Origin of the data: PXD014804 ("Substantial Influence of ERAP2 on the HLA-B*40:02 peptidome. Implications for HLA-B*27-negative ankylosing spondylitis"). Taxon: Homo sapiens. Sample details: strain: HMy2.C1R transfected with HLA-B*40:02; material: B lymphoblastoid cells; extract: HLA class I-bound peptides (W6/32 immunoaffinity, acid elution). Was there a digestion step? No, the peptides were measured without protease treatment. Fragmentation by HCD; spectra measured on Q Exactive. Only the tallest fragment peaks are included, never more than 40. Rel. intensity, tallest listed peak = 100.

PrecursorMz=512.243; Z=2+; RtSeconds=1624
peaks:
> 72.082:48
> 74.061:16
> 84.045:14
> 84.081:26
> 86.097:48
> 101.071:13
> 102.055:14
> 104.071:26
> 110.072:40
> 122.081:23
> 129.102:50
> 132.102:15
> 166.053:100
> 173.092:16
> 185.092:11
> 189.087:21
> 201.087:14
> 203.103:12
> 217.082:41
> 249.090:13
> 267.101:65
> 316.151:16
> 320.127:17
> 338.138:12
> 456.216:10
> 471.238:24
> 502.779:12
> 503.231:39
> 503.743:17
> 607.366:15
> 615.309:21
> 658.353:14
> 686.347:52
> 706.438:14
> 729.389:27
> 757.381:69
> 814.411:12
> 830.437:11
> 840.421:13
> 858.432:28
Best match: RDTELAATM(+15.99)
Estimated confidence: very high, 99%
PTMs: oxidation on M9 | Elemental formula: C40H70N12O17S | Calculated mass: 1022.4703 Da | Backbone bonds with an ion: 4 of 8 | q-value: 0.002 | Protein: PDZ domain-containing protein GIPC1 (GIPC1, O14908) | Protein's organism: Homo sapiens | Order taken from the database: R1-L5
Peak identities:
- Imm-T, 74.061
- Imm-E-H2O, 84.045
- Imm-L/I, 86.097
- Imm-E, 102.055
- y1+, 166.053
- int(AT), 173.092
- int(DT-CO), 189.087
- y2-CH4SO+, 203.103
- int(DT), 217.082
- y2-H2O+, 249.090
- y2+, 267.101
- y3-H2O+, 320.127
- y3+, 338.138
- b5+, 615.309
- a6+, 658.353
- b6+, 686.347
- a7+, 729.389
- b7+, 757.381
- a8+, 830.437
- b8-H2O+, 840.421
- b8+, 858.432